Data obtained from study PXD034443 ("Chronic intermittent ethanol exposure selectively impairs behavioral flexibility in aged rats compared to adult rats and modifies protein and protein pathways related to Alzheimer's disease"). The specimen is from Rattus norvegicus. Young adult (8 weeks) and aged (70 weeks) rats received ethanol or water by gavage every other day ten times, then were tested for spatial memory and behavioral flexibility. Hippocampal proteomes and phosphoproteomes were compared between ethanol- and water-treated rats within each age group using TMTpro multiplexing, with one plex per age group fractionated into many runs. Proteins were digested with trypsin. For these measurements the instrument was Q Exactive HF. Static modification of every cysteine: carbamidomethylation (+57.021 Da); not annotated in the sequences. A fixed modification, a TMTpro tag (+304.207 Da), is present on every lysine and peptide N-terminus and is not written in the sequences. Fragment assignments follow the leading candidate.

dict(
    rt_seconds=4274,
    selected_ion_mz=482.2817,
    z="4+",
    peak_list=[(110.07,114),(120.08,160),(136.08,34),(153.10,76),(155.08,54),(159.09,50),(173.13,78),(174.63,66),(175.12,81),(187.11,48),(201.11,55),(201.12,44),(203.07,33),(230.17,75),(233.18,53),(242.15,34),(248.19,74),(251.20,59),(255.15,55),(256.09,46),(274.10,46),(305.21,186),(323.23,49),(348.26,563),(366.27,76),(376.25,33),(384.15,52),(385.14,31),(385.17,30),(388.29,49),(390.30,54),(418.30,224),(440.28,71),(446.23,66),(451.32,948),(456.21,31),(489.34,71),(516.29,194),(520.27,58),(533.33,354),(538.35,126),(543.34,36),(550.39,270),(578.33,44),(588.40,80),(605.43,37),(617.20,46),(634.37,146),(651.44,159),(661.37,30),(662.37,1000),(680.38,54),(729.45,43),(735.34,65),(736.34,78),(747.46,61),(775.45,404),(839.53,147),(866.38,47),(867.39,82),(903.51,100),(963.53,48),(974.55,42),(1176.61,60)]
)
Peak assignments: {"173.13": "internal VT-CO", "201.12": "internal VT", "203.07": "internal SD", "242.15": "internal LQ", "256.09": "internal ASD-H2O", "274.10": "internal ASD", "305.21": "cleaved tag", "390.30": "a1", "418.30": "b1", "451.32": "y1", "533.33": "b2", "550.39": "y2", "634.37": "a3", "651.44": "y3", "662.37": "b3", "747.46": "a4", "775.45": "b4", "903.51": "b5", "974.55": "b6", "1176.61": "b8"}
Peptide: LDELQASDVTVK
Certainty: 0.99
Also possible: none
Share of listed intensity explained: 56%; Bond coverage: 10 of 11; Protein match: Nucleoprotein TPR (Tpr, F1MA98); Species: Rattus norvegicus